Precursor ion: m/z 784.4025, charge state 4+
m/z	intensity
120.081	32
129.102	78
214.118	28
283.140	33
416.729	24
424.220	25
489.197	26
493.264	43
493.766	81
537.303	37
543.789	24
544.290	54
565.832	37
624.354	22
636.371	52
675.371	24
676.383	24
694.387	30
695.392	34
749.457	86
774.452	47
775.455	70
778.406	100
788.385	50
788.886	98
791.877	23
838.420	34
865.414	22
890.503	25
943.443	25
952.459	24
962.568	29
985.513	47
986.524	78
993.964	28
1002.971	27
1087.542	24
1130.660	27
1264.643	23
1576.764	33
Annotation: y3 +NYK at 424.220, y4 +L at 537.303, y5 +V at 636.371, y6 +L at 749.457, y8 +NV at 962.568, y10 +PA at 1130.660, y10++ at 565.832, b2 +VN at 214.118, b14++ at 791.877, b15++ +F at 865.414, b18++ +SST at 1002.971, y1-H2O at 129.102, y13-H2O++ at 694.387, b17-H2O++ at 943.443, b18-H2O++ at 993.964, int PAN at 283.140, F immonium at 120.081
Ranking:
* VNYKADGVTYDREAFSSTPANVLVLNYK, high, 90%
Modifications: none; Theoretical neutral mass: 3133.5720 Da; Mass error: +2.8 ppm; Share of listed intensity explained: 38%; Bonds covered: 9 of 27; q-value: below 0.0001; Taxon: Akkermansia muciniphila; Measured neutral mass: 3133.581 Da; Residues whose order the peaks leave open: V1-N2, Y3-A14, S16-T18, P19-A20, N21-V22, N26-K28

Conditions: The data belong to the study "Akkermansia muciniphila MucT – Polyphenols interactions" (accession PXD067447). Species sampled: Akkermansia muciniphila ATCC BAA-835. The sample: strain: MucT (ATCC BAA-835); material: cells; medium: basal medium; treatment: vehicle control; time: 12 h. The enzyme used for digestion was trypsin. Mass spectrometer: Orbitrap Exploris 480. Fragmentation method: HCD.